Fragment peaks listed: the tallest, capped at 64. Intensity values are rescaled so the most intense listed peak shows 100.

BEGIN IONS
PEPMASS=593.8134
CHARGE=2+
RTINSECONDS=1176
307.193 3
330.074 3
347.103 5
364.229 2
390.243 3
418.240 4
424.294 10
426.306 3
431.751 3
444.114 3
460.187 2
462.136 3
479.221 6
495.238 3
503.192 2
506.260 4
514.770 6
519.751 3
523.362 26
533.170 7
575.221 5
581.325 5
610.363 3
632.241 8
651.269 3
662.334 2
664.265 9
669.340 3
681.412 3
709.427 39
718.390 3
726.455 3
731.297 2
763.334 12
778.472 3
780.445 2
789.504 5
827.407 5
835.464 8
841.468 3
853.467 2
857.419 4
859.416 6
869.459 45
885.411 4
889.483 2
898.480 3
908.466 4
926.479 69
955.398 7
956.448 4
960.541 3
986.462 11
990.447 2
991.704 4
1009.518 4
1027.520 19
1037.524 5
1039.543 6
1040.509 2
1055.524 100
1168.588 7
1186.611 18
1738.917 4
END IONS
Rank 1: KPVVVAN[+0.9840]C[+57.0215]GEL, firm
Modified residues: deamidation on N7 and carbamidomethylation on C8; Formula: C51H87N13O17S; Mass error: +5.0 ppm; Intensity explained: 60%; Bond coverage: 6 of 10; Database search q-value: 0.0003; Measured neutral mass: 1185.612 Da; Order not shown by the fragments: K1-V4, A6-N7
Interpreted peaks: int AN[+0.9840]C[+57.0215] (347.103), b4 (424.294), y4-H2O (460.187), b10-NH3^2 (519.751), b5 (523.362), y5-H2O (575.221), y6 (664.265), b7 (709.427), y7 (763.334), a8 (841.468), b8 (869.459), a9 (898.480), b9-H2O (908.466), b9 (926.479), y10-H2O (1040.509), b10 (1055.524)

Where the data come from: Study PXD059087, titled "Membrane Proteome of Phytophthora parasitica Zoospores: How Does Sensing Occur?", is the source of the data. Organism: Phytophthora nicotianae. The sample: material: zoospore flagella membrane fraction; time: zoospore stage; medium: V8 liquid medium, then 2% water agar for 7 days, zoospores released in water; extract: membrane-enriched (Mem-PER), SDS-PAGE gel band in-gel tryptic digest. Protein digestion was performed with trypsin. MS/MS acquired on timsTOF Pro.